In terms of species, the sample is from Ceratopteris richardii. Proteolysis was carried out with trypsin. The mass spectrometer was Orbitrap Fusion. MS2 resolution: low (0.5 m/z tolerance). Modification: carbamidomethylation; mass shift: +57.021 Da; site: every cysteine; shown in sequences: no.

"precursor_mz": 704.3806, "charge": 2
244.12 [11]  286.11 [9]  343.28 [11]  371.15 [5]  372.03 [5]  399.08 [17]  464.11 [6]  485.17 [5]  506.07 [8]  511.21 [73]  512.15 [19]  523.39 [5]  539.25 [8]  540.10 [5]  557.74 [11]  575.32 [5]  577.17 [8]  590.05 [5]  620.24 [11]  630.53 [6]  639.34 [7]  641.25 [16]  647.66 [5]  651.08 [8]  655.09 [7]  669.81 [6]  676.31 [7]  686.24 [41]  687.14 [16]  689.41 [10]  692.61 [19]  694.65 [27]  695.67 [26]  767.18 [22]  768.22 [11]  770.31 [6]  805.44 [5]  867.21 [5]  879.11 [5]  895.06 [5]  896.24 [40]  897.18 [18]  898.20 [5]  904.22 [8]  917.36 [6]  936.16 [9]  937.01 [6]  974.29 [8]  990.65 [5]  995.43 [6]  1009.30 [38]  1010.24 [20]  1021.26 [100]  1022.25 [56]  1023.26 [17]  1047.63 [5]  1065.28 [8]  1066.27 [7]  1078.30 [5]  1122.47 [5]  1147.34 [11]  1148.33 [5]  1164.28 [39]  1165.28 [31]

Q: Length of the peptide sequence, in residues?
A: It has 12 residues.

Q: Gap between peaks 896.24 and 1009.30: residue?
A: Measured gap 113.06 versus residue mass 113.08: a match to leucine or isoleucine (L/I).

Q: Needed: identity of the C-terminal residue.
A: Residue: lysine (K).

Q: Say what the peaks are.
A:
244.12  y_2
286.11  b_3
343.28  y_3
371.15  a_4
399.08  b_4
506.07  y_4
620.24  y_5
641.25  b_6
647.66  y_11(2+)
767.18  y_6
768.22  y_6+i
770.31  b_7-H2O
896.24  y_7
897.18  y_7+i
1009.30  y_8
1010.24  y_8+i
1065.28  b_9
1122.47  y_9
1147.34  b_10-NH3
1148.33  b_10-NH3+i
1164.28  b_10
1165.28  b_10+i

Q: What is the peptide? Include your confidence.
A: IGDILEFNYVPK
Posterior probability: 0.99